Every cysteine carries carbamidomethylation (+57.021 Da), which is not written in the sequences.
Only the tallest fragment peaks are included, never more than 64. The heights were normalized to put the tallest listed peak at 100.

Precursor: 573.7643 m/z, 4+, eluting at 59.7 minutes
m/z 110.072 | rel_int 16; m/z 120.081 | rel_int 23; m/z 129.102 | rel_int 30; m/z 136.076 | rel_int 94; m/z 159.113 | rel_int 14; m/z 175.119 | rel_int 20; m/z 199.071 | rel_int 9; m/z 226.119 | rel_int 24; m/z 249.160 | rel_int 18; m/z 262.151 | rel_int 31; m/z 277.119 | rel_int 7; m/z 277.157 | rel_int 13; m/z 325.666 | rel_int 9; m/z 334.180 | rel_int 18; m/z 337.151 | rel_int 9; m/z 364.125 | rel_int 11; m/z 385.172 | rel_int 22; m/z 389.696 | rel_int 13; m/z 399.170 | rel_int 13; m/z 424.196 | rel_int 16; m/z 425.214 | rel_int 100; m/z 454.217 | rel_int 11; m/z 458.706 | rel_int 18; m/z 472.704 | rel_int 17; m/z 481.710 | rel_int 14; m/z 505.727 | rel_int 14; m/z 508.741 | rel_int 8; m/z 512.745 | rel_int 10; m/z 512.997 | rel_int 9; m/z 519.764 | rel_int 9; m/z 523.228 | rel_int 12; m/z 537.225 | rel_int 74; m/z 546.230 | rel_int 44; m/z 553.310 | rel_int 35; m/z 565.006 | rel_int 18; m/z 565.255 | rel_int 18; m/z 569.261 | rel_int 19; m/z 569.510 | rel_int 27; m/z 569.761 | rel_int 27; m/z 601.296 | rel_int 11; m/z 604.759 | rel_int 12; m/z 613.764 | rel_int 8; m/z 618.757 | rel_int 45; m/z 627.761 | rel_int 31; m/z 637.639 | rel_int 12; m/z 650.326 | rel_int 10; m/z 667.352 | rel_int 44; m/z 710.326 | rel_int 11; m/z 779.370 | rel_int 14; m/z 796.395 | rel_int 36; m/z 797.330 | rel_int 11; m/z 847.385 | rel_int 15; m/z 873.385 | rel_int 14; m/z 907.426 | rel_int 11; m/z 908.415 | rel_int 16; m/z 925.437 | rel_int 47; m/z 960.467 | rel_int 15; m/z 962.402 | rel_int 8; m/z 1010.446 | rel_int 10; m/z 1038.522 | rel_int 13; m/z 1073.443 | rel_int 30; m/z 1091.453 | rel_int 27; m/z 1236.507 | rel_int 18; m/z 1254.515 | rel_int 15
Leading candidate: EDHGRGYFEYIEENKYSR
ID confidence: 99%
Elemental formula: C101H142N28O34
Calculated monoisotopic mass: 2291.0243 Da
Mass error: +1.6 ppm
Intensity explained: 77%
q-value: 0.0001
Protein match: Heterogeneous nuclear ribonucleoprotein U (Hnrnpu, Q8VEK3)
Position in protein: 227-244
Precursor neutral mass: 2291.028 Da
Residues the ladder does not order: E1-D2, G4-F8
Peaks accounted for: 175.119 = y1+; 262.151 = y2+; 425.214 = y3+; 553.310 = y4+; 277.157 = y4++; 667.352 = y5+; 334.180 = y5++; 796.395 = y6+; 925.437 = y7+; 1038.522 = y8+; 519.764 = y8++; 601.296 = y9++; 637.639 = y15+++; 512.745 = y16++++; 962.402 = b8+; 481.710 = b8++; 1091.453 = b9+; 546.230 = b9++; 1254.515 = b10+; 627.761 = b10++; 650.326 = y5-NH3+; 325.666 = y5-NH3++; 779.370 = y6-NH3+; 389.696 = y6-H2O++; 907.426 = y7-H2O+; 908.415 = y7-NH3+; 454.217 = y7-H2O++; 364.125 = b3-H2O+; 797.330 = b7-H2O+; 399.170 = b7-H2O++; 472.704 = b8-H2O++; 1073.443 = b9-H2O+; 537.225 = b9-H2O++; 1236.507 = b10-H2O+; 618.757 = b10-H2O++; 569.261 = precursor-H2O++++; 569.510 = precursor-NH3++++; 277.119 = int(FE); 110.072 = H immonium; 120.081 = F immonium; 136.076 = Y immonium; 512.997 = y16++++ isotope; 569.761 = precursor-NH3++++ isotope

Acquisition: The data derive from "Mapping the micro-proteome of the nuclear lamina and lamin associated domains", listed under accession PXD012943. organism=Mus musculus. Proteins were subjected to digestion with trypsin. Run on LTQ Orbitrap, fragmented with HCD.